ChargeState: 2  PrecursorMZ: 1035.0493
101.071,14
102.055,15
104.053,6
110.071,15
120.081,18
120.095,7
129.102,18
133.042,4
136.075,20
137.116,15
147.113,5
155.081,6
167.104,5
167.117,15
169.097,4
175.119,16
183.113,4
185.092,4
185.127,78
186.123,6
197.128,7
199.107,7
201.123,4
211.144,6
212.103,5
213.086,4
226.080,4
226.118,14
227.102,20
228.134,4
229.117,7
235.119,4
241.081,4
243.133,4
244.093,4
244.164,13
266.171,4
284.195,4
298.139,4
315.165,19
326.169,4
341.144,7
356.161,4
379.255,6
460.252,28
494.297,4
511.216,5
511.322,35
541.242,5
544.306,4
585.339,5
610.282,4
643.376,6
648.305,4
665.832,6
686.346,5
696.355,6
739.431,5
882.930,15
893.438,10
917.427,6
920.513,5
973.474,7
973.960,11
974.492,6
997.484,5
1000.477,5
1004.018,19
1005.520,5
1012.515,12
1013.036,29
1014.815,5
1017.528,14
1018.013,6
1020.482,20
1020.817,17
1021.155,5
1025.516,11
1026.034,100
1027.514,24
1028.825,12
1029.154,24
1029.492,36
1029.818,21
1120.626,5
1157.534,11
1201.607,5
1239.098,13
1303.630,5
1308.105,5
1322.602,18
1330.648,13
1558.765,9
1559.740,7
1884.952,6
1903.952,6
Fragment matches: 101.071 immonium Q; 102.055 immonium E; 120.081 immonium F; 167.117 y1-H2O; 185.127 y1; 284.195 y2; 494.297 y4-NH3; 511.322 y4; 585.339 b5; 665.832 b12^2; 739.431 y6; 893.438 b16^2; 1026.034 p-H2O^2; 1201.607 b11; 1330.648 b12; 1558.765 b14; 1884.952 b17
Suggested sequence: R[Label:13C(6)15N(4)]TGLFSATQTQEVENLVR[Label:13C(6)15N(4)], probability 0.55

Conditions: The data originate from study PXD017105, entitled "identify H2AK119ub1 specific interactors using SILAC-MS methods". The sample was taken from Homo sapiens. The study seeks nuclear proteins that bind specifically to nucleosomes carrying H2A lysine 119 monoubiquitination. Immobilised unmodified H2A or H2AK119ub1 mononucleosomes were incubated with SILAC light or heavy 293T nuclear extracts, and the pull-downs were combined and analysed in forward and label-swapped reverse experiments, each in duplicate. Sample details: strain: HEK293T; material: nuclear extract pull-down; extract: mononucleosome pull-down, in-gel digest; bait: H2AK119ub1 mononucleosome and unmodified H2A mononucleosome mixed. The protease used was trypsin. MS instrument: Q Exactive | fragmentation: HCD.